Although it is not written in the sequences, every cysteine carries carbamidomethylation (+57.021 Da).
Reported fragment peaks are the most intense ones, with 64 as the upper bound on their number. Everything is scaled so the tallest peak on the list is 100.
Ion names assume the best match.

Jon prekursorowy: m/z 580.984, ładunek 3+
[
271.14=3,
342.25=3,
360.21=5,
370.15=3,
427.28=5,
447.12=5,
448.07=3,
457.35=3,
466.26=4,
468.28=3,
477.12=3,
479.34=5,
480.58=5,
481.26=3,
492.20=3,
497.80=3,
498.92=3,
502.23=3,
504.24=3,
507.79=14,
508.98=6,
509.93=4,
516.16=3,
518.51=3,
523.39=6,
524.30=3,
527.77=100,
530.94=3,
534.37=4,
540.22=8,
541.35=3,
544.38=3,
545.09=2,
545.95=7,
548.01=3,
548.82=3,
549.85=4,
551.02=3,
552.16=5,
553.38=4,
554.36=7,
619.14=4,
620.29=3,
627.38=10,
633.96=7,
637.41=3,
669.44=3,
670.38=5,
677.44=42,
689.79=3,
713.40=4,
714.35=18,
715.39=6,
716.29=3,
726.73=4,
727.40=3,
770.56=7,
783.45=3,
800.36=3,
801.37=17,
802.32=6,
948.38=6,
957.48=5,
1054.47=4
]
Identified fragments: 492.20 y4 | 957.48 y9 | 1054.47 y10 +P | 527.77 y10++ | 677.44 y13++ +SLV | 271.14 b3-H2O
Candidates, best first:
1) SNSVSLVPPGSSHTLPR[+6.0201] (99%)
PTMs: a heavy SILAC label on R17
Matched intensity: 36%
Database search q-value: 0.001
Source protein: Rapamycin-insensitive companion of mTOR (RICTOR, Q6R327)
Protein positions: 1282-1298
Organism: Homo sapiens
Residues whose order the peaks leave open: S1-V4, S5-V7, P9-H13, T14-R17

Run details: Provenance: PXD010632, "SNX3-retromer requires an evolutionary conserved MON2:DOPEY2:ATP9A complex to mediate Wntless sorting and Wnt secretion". Material from Homo sapiens was analysed. Sample details: strain: RPE-1; material: cell lysate; extract: GFP nanotrap immunoprecipitation; silac channels: GFP (light), GFP-SNX3 (medium), GFP-SNX12 (heavy). The sample was digested using trypsin. MS2 spectra: CID, acquired on LTQ Orbitrap Velos. Fragment masses are of low resolution, good to about 0.5 m/z.